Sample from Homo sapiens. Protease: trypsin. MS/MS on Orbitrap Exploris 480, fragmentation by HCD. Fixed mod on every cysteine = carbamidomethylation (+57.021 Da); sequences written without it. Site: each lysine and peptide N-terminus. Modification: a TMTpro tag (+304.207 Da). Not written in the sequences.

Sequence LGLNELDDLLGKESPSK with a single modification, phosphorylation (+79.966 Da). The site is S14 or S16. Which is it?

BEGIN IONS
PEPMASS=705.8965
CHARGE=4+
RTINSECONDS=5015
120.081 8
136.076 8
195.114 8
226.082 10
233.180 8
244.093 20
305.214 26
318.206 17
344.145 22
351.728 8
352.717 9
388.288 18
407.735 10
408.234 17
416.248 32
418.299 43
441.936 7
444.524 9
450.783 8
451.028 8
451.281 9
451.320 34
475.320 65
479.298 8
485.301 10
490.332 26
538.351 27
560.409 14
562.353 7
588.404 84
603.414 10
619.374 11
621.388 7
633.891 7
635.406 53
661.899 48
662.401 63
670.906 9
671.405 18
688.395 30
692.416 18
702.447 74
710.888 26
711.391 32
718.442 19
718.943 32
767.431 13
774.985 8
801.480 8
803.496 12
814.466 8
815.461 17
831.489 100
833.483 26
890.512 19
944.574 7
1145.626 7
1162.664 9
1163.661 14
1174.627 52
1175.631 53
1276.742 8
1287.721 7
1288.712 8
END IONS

What is seen for y3^2 at 318.206, y2 at 538.351 and y3 at 635.406 fits S14 and does not fit S16. The modification is placed on S14, which gives LGLNELDDLLGKES[+79.9663]PSK.

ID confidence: 0.99
Fragment assignments:
- 226.082: int(NE-H2O)
- 244.093: int(NE)
- 305.214: tag ion
- 318.206: y3^2
- 344.145: int(LDD)
- 352.717: y4-H3PO4^2
- 418.299: b1
- 451.320: y1
- 475.320: b2
- 490.332: int(GK)
- 538.351: y2
- 560.409: a3
- 562.353: int(KE)
- 588.404: b3
- 603.414: int(LGK)
- 619.374: int(GKE)
- 635.406: y3
- 661.899: y7-H3PO4^2
- 662.401: y7-H3PO4^2 isotope
- 702.447: b4
- 710.888: y7^2
- 711.391: y7^2 isotope
- 718.442: y8-H3PO4^2
- 718.943: y8-H3PO4^2 isotope
- 767.431: y8^2
- 774.985: y9-H3PO4^2
- 803.496: a5
- 814.466: b5-NH3
- 815.461: y9-NH3^2
- 831.489: b5
- 944.574: b6
- 1174.627: b8
- 1175.631: b8 isotope
- 1287.721: b9